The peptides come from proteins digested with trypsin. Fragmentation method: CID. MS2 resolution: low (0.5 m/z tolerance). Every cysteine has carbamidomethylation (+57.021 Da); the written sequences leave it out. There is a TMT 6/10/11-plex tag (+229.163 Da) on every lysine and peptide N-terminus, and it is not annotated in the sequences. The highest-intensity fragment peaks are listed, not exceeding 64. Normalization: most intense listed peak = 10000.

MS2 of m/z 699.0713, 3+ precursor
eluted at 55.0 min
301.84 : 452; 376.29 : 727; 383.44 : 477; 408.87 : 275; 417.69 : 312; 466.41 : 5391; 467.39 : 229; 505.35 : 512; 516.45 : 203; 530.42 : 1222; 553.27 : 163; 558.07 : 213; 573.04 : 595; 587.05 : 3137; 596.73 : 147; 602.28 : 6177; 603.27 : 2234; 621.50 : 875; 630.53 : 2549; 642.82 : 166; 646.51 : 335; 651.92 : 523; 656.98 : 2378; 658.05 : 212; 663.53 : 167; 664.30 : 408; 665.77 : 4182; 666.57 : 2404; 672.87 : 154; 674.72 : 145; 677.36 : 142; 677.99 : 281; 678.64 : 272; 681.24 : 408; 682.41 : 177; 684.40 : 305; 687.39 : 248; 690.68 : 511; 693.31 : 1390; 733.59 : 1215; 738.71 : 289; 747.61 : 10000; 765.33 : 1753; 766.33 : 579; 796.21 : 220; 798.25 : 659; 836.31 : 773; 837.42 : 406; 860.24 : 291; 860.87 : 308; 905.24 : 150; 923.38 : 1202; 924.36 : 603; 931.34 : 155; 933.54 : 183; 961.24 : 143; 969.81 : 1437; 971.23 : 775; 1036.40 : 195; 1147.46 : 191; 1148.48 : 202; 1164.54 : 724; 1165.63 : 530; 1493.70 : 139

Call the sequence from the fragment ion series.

With a charge of 3+, the precursor at m/z 699.0713 amounts to 2094.192 Da as a neutral molecule.

The y series is read from the C-terminus and starts from water plus a proton (19.018):
y1 376.29: +357.27 = K(+229.16)
y2 505.35: +129.06 = E
y3 602.28: +96.93 = P
y4 765.33: +163.05 = Y
y5 836.31: +70.98 = A
y6 923.38: +87.07 = S
y7 1036.40: +113.02 = L/I
y8 1164.54: +128.14 = Q
Step from the last y ion to MH+: 930.66 = a gap (residues unknown)

Result: <gap 930.66>QLSAYPEK, incomplete where a mass is shown. L stands for leucine or isoleucine, which have the same mass.

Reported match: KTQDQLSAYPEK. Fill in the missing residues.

930.66: (+229.16)-K(+229.16)TQD, 930.554 by calculation
Total: 2094.193 Da calculated, 2094.192 Da from the precursor.

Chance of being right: 0.99
Peak annotations: 747.61 -> b9++ | 602.28 -> y3 | 466.41 -> b4++ | 665.77 -> b8++ | 587.05 -> b6++ | 630.53 -> b7++ | 656.98 -> b8-H2O++ | 603.27 -> y3 iso1 | 765.33 -> y4 | 693.31 -> prec-H2O+++ | 530.42 -> b5++ | 923.38 -> y6 | 621.50 -> b7-H2O++ | 836.31 -> y5 | 376.29 -> y1 | 1164.54 -> y8 | 924.36 -> y6 iso1 | 766.33 -> y4 iso1 | 1165.63 -> y8 iso1 | 505.35 -> y2 | 301.84 -> y3++ | 837.42 -> y5 iso1 | 860.87 -> b11++ | 408.87 -> b3++ | 1036.40 -> y7 | 1493.70 -> b9